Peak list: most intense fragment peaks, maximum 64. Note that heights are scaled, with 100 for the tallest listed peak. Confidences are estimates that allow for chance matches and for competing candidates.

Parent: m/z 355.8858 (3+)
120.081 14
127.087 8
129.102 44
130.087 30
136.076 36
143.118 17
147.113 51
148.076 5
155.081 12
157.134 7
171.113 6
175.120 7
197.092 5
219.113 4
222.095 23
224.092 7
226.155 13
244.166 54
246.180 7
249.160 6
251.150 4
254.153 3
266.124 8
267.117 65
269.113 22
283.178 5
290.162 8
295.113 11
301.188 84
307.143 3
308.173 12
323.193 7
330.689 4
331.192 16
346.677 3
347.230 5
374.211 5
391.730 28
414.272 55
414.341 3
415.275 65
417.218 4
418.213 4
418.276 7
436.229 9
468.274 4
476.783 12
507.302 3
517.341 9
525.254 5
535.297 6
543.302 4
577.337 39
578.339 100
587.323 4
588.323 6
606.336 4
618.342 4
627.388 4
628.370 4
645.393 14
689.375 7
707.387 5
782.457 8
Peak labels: 147.113 = y1 +K, 246.180 = y2 +V, 347.230 = y3 +T, 517.341 = y5 +VA, 645.393 = y6 +Q, 782.457 = y7 +H, 391.730 = y7 2+, 476.783 = y9 2+ +GL, 171.113 = b2 +LG, 129.102 = y1-H2O, 130.087 = y1-NH3, 627.388 = y6-H2O, 628.370 = y6-NH3, 468.274 = y9-NH3 2+, 143.118 = a2
ID: LGLHQVATVK, probability 0.99
Modifications: none; Intensity explained: 23%; Bond coverage: 8 of 9; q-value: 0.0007; Protein: Uncharacterized protein (A0A8R2LV52); Position in protein: 114-123; Precursor neutral mass: 1064.636 Da; Residues whose order the peaks leave open: V6-A7

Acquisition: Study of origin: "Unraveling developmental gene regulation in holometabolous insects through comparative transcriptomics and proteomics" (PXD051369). The material is from Bombyx mori. Developmental time course of the silkworm Bombyx mori covering egg, larval, pupal and adult stages, profiled by paired proteomics and 3' RNA-seq from the same whole-animal samples. Five pooled replicates per timepoint were measured by label-free single-shot proteomics to characterise stage-specific protein dynamics and compare them with transcripts and with Drosophila melanogaster. The sample: material: whole animal; time: pupa, day 3 post-pupation; stage: pupa. The proteins were cleaved with trypsin. MS2 spectra: HCD, acquired on Orbitrap Exploris 480.